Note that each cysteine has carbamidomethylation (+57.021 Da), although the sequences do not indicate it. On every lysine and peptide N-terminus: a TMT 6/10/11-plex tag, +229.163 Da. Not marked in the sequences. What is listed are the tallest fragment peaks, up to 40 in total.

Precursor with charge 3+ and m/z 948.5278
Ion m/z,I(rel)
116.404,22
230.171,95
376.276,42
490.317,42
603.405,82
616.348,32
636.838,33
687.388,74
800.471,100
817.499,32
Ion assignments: [(376.276, "y1"), (490.317, "y2"), (603.405, "y3"), (817.499, "y5"), (616.348, "b4"), (687.388, "b5"), (800.471, "b6"), (230.171, "cleaved tag")]
ID: EVGTAIDQATGVILEQATDVLNK
Estimated confidence: good, 90%
Modified residues: only the fixed ones
Calculated mass: 2842.5693 Da
Mass error: -2.7 ppm
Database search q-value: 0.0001
Organism: Danio rerio
Order not fixed by the main ion series: E1-T4, D7-T18, D19-V20

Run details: This one is from Danio rerio. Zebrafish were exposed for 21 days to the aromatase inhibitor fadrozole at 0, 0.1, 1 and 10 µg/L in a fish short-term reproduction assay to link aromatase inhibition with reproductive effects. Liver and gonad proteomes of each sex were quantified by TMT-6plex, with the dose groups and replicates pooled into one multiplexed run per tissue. Experimental condition: material: liver; time: 21 days exposure. Proteins were proteolysed with trypsin. Acquisition instrument: Q Exactive.